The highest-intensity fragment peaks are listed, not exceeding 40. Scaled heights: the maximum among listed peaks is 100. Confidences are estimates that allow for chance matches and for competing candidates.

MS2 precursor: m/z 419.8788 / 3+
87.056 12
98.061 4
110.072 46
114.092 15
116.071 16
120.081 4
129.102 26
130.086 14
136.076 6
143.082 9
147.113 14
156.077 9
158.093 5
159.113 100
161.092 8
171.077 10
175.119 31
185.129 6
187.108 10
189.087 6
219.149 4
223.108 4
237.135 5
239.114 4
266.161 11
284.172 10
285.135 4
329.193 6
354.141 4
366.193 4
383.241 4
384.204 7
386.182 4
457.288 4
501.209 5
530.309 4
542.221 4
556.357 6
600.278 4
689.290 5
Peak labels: 147.113 = y1 +K | 284.172 = y2 +H | 383.241 = y3 +V | 530.309 = y4 +F | 187.108 = b2 +SV | 129.102 = y1-H2O | 130.086 = y1-NH3 | 266.161 = y2-H2O | 159.113 = a2 | 161.092 = int(ST-CO) | 171.077 = int(ST-H2O) | 189.087 = int(ST) | 237.135 = int(VH) | 239.114 = int(TH) | 285.135 = int(HF) | 354.141 = int(DTH) | 384.204 = int(HFV) | 386.182 = int(THF) | 501.209 = int(DTHF) | 110.072 = Imm-H | 120.081 = Imm-F
What it could be:
#1 SVSTDTHFVHK	confident, 99%
PTMs: none | Mass error: -0.3 ppm | Protein's organism: Staphylococcus aureus | Neutral mass: 1256.615 Da | Specificity: one end was not made by the enzyme

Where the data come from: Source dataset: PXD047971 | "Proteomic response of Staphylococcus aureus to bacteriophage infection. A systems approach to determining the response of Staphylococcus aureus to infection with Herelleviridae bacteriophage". Sampled organism(s): Staphylococcus aureus. Conditions of this sample: strain: SA191REV (sequence type 239); material: cells; medium: LB. Proteolytic enzyme: trypsin. Run on Q Exactive HF.